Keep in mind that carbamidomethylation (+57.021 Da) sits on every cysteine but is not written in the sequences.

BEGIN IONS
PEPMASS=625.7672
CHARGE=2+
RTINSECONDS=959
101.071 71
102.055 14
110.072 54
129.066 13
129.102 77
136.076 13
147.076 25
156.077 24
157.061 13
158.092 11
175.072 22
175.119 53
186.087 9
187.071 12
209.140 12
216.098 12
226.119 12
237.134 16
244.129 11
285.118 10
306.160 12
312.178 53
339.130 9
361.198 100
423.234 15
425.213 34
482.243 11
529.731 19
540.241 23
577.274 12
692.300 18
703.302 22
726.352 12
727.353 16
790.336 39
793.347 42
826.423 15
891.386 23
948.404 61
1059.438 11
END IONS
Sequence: SSQGTSYDSYR
Estimated confidence: 99%
Elemental formula: C51H75N15O22 | Calculated monoisotopic mass: 1249.5211 Da | Bonds covered: 8 of 10 | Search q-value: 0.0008 | Species: Homo sapiens | Precursor neutral mass: 1249.520 Da | Stretches of unproven order: S9-Y10
Marked peaks:
imm. Q: 101.071
y8+: 948.404
y1+: 175.119
y6+: 790.336
y3+: 425.213
a2+: 147.076
y7+: 891.386
y4+: 540.241
y5+: 703.302
b2+: 175.072
y9-H2O++: 529.731
b2-H2O+: 157.061
imm. Y: 136.076
y9-NH3+: 1059.438
y1-NH3+: 158.092
b3-H2O+: 285.118

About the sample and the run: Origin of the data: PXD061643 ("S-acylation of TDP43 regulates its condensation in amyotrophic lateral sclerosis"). Sample organism: Homo sapiens. Sample details: strain: SH-SY5Y; material: cells; genotype: TurboID-TDP43 wild type; extract: streptavidin pull-down. Enzymatic digestion was performed using trypsin. MS/MS on Q Exactive, fragmentation by HCD.